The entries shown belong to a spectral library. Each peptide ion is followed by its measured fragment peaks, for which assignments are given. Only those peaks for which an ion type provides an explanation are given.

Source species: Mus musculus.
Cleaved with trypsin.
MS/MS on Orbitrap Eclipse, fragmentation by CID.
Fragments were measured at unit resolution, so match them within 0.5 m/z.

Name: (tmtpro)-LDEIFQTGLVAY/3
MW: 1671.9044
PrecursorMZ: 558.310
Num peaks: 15
182.0 27 y1
252.9 20 y2
465.0 4 y4
576.3 12 b7^2
623.4 6 y6
661.3 22 b9^2
701.9 17 b10-18^2
711.2 93 b10^2
737.8 28 b11-18^2 or b11-17^2
746.7 100 b11^2
775.3 15 b4
776.4 8 b4 13C
898.5 6 y8
922.4 7 b5
923.5 4 b5 13C
Assignment confidence: near certain, 99%

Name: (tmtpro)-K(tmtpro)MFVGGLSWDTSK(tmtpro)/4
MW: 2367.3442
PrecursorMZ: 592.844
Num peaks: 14
320.3 13 y3^2
451.3 88 y1
452.5 23 y1 13C
505.4 18 y6-18^2
538.4 53 y2
539.3 18 y2 13C
628.1 24 y9^2
639.4 31 y3
671.6 100 b7^2
715.0 84 b8^2
736.5 37 y4-18
754.3 16 y4
808.3 77 b9^2
865.4 23 b10^2
Assignment confidence: near certain, 99%